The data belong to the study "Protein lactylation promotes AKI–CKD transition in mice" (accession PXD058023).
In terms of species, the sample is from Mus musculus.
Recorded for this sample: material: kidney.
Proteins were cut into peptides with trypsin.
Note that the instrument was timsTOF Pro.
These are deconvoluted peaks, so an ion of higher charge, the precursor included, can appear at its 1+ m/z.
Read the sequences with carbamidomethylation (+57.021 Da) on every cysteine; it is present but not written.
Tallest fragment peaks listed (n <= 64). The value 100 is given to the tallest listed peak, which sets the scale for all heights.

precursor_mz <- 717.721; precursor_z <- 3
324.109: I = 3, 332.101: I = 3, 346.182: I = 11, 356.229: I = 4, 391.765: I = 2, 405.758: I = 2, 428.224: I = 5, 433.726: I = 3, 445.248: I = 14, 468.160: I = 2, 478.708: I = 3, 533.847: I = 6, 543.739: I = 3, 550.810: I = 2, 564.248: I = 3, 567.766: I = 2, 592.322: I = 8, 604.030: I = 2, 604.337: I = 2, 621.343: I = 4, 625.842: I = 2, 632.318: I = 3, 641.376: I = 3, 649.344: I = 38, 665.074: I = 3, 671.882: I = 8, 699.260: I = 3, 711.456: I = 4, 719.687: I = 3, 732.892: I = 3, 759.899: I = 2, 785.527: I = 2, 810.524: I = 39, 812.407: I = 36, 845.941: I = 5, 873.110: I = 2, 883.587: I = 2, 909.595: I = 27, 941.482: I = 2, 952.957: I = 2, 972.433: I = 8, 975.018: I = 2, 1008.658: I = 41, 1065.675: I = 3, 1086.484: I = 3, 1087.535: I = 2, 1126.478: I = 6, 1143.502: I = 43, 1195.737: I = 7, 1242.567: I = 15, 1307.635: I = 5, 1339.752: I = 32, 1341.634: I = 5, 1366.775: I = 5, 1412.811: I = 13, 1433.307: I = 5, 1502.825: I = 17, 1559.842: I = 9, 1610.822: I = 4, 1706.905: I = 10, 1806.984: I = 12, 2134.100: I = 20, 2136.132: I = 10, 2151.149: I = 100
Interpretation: RIGK[hydroxyisobutyryl]IGVVVGNCYGFVGNR (strong, 90%)
Calculated monoisotopic mass: 2150.1419 Da | Intensity explained: 76% | Backbone bonds with an ion: 13 of 18 | Protein's organism: Mus musculus | Measured neutral mass: 2150.141 Da
Identified fragments:
346.182,y3
445.248,y4
592.322,y5
649.344,y6
812.407,y7
972.433,y8
1086.484,y9
543.739,y9 2+
1143.502,y10
1242.567,y11
1341.634,y12
1610.822,y15
941.482,y17 2+
711.456,b6
356.229,b6 2+
810.524,b7
405.758,b7 2+
909.595,b8
1008.658,b9
1065.675,b10
1339.752,b12
1502.825,b13
1559.842,b14
1706.905,b15
428.224,y4-NH3
632.318,y6-NH3
1126.478,y10-NH3
2151.149,precursor
332.101,int(GNC)